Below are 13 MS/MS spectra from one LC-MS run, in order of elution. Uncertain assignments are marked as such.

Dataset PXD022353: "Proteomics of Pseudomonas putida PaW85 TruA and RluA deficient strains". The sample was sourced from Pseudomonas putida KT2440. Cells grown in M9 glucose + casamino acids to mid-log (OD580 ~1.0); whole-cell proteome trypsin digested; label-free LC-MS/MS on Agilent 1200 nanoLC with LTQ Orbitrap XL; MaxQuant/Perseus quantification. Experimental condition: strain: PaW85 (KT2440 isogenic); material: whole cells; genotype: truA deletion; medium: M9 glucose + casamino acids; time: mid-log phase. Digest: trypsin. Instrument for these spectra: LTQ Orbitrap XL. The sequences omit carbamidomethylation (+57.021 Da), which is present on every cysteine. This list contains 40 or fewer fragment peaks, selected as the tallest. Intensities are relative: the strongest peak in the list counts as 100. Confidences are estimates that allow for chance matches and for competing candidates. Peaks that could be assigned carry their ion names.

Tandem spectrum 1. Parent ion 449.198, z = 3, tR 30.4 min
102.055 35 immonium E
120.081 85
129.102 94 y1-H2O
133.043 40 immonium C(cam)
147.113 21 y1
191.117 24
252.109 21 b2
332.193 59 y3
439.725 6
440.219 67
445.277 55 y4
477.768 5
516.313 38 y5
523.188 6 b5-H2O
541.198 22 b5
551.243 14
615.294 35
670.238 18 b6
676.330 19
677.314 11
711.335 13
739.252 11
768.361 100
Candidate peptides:
* NHSDSECAIGQK (99%)
Chemical formula: C52H84N18O22S
Protein: Uncharacterized protein (PP_5467, A0A140FW16)
Residues the ladder does not order: N1-H2, S3-S5, G10-Q11

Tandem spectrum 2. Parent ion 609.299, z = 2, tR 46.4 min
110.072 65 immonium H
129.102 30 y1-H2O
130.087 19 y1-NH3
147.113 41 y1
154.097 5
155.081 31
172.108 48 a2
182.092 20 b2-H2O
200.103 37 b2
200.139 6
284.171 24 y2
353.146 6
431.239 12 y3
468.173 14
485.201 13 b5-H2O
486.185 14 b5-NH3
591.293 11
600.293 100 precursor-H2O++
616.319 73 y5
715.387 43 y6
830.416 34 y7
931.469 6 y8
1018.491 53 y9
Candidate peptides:
* QASTDVGQFHK (99%)
Chemical formula: C52H80N16O18
Protein: Leucine--tRNA ligase (leuS, Q88DN1)
Residues the ladder does not order: Q1-A2, G7-Q8

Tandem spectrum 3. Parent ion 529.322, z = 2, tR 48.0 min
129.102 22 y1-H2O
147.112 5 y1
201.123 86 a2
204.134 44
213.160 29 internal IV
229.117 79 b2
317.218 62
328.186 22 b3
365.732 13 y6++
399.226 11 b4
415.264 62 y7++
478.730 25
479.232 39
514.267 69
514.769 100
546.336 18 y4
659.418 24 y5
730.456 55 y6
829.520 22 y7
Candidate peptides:
* DIVALKDRK (99%)
Chemical formula: C46H84N14O14
Protein: Citrate synthase (gltA, Q88FA4)
Residues the ladder does not order: D1-I2, K6-R8

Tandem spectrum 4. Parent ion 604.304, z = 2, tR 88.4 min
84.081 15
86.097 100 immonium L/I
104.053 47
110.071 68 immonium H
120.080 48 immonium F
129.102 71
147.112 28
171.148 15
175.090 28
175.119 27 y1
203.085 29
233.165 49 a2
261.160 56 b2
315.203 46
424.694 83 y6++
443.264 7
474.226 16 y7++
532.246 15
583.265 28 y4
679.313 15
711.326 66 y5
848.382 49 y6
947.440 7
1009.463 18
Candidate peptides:
* LFVHQTFCR (99%)
Chemical formula: C55H82N16O13S
Protein: Uncharacterized protein (PP_5651, A0A140FWK1)
Residues the ladder does not order: L1-F2, T6-C8

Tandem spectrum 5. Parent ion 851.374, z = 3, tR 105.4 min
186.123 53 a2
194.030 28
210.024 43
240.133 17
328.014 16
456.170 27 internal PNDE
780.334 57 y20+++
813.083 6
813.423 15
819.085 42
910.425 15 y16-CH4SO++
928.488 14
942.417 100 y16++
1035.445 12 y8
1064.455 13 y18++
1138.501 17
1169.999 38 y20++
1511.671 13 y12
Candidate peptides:
* NVPNDEPGM[+15.9949]APHEIWSNESQER (90%)
Chemical formula: C106H158N32O40S
Protein: Phosphoribosylformylglycinamidine synthase (purL, Q88P16)
Residues the ladder does not order: N1-V2, P3-N4, D5-E6, P7-A10, P11-I14, W15-R22

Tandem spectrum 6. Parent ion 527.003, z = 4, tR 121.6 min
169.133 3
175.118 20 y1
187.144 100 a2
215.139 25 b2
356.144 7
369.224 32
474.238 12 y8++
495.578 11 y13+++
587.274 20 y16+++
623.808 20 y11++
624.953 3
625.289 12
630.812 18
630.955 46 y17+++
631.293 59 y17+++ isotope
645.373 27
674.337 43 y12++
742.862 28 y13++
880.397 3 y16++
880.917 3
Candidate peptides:
* TLMGSMHTGLEERPGGFER (90%)
Chemical formula: C88H141N27O29S2
Protein: 2,4-dienoyl-CoA reductase (fadH, Q88LC7)
Residues the ladder does not order: T1-L2, G4-M6, G9-E11, E12-E18

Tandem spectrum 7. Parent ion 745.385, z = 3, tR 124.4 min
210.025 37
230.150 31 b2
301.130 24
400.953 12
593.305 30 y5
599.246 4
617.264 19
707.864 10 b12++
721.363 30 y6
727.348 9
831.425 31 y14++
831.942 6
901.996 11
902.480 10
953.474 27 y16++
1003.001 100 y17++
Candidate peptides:
* TKVEDTRELLDNVQYAPSR (90%)
Chemical formula: C95H156N28O34
Protein: DNA polymerase III subunit gamma/tau (dnaX, Q88F30)
Residues the ladder does not order: T1-K2, E4-D5, T6-N12, Y15-R19

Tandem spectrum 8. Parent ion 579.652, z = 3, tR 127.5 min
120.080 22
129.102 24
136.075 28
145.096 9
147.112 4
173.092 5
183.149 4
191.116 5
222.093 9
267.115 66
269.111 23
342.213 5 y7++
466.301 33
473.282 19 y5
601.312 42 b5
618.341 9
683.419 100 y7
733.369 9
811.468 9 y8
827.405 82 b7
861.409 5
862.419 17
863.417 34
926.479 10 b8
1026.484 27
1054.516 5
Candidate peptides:
* RLMAEPEVQPIGLGAR (90%)
Chemical formula: C75H129N23O22S
Protein: aminomethyltransferase (gcvT-I, Q88P67)
Residues the ladder does not order: R1-E5, P6-E7, P10-I11, G12-R16

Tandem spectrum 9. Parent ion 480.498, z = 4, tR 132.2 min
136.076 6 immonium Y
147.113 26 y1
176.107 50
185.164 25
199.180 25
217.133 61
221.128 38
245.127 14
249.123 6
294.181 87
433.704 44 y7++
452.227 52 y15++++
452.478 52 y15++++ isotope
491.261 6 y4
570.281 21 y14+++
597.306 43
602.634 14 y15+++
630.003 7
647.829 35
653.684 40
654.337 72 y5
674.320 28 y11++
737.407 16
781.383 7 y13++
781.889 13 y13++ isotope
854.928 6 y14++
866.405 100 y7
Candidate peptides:
* LPFTLHDTKPDYACLK (99%)
Chemical formula: C88H135N21O25S
Protein: Electron transfer flavoprotein-ubiquinone oxidoreductase (PP_4203, Q88F95)
Residues the ladder does not order: T4-L5, H6-K9, P10-D11, A13-L15

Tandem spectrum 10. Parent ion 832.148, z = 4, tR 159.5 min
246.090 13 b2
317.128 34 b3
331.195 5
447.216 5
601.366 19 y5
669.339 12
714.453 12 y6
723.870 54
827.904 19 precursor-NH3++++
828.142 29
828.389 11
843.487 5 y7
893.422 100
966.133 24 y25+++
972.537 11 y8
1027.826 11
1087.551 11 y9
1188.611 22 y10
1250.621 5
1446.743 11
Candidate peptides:
* MNALNQAHCEACRADAPKVTDEELAELIR (90%)
Chemical formula: C136H225N43O48S3
Protein: Pterin-4-alpha-carbinolamine dehydratase (phhB, Q88EH2)
Residues the ladder does not order: M1-N2, N5-V19, A25-R29

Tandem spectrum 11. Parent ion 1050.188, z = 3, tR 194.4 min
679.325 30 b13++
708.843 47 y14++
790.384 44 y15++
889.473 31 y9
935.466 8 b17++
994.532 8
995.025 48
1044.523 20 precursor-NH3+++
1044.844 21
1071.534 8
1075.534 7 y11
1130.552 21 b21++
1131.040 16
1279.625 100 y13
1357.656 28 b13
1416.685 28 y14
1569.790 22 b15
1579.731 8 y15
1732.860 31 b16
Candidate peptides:
* RFPAVNASIDGNDIVYHGFADVGVAVSSDR (60%)

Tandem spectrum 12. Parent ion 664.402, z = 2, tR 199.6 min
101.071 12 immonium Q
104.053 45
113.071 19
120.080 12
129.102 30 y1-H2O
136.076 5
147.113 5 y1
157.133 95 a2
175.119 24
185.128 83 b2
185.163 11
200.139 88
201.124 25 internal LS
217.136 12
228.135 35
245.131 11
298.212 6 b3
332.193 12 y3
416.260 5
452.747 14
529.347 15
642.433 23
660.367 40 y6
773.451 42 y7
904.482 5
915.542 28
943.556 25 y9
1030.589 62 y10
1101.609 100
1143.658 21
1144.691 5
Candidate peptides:
* AILSGLLSQIGQK (99%)
Chemical formula: C59H106N16O18
Protein: RNA helicase (hrpA, Q88EC0)
Residues the ladder does not order: A1-I2, G5-L6, S8-I10, G11-Q12
Likely interfering peptide: NLGECLLLQLR (2+), giving y1 at 175.119 | b2 at 228.135 | y3 at 416.260 | y4 at 529.347 | y5 at 642.433 | y7 at 915.542 | y9 at 1101.609

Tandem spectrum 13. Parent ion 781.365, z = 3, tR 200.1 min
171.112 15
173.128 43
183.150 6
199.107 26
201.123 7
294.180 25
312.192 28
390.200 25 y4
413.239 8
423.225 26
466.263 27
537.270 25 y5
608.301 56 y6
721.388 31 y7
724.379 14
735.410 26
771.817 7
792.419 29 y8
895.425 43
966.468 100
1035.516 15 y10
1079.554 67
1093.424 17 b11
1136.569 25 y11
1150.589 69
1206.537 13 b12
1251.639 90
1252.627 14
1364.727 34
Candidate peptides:
* AADGSMRDAMSLTDQAIAFGEGK (90%)
Chemical formula: C96H156N28O36S2
Protein: DNA polymerase III subunit gamma/tau (dnaX, Q88F30)
Residues the ladder does not order: A1-S11, D14-Q15, G20-K23
Likely interfering peptide: TPLTALACQALFEK (2+), giving b2 at 199.107 | b3 at 312.192 | b4 at 413.239 | y3 at 423.225 | y6 at 735.410 | y9 at 1079.554 | y10 at 1150.589 | y11 at 1251.639 | y12 at 1364.727